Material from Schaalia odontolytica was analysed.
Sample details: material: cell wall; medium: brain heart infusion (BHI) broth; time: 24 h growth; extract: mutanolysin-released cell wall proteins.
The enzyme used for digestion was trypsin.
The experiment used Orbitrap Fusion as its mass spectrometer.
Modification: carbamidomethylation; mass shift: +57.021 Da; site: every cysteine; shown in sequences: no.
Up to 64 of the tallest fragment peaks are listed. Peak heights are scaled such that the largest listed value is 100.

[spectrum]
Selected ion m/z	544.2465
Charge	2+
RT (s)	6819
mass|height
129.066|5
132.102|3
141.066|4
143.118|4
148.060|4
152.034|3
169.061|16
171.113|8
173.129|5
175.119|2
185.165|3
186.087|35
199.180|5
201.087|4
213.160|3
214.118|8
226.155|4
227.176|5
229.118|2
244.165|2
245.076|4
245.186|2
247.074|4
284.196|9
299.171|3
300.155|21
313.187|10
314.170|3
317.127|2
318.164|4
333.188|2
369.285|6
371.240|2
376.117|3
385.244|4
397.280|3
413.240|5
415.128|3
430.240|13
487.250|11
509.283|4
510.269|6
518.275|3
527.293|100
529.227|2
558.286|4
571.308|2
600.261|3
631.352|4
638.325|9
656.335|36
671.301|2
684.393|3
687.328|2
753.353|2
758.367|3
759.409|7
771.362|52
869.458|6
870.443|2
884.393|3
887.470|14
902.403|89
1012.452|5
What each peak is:
175.119  y1 +R
333.188  y3 +GT
430.240  y4 +P
527.293  y5 +P
656.335  y6 +E
771.362  y7 +D
902.403  y8 +M
186.087  b2 +GQ
317.127  b3 +M
509.283  y5-H2O
510.269  y5-NH3
638.325  y6-H2O
753.353  y7-H2O
884.393  y8-H2O
1012.452  y9-H2O
169.061  b2-NH3
415.128  b4-NH3
245.076  internal DE
247.074  internal MD
376.117  internal MDE
Interpretation: GQMDEPPGTR (firm)
Mods: none | Calculated mass: 1086.4764 Da | Matched intensity: 65% | Protein's organism: Schaalia odontolytica | Precursor neutral mass: 1086.478 Da | Termini: one end was not made by the enzyme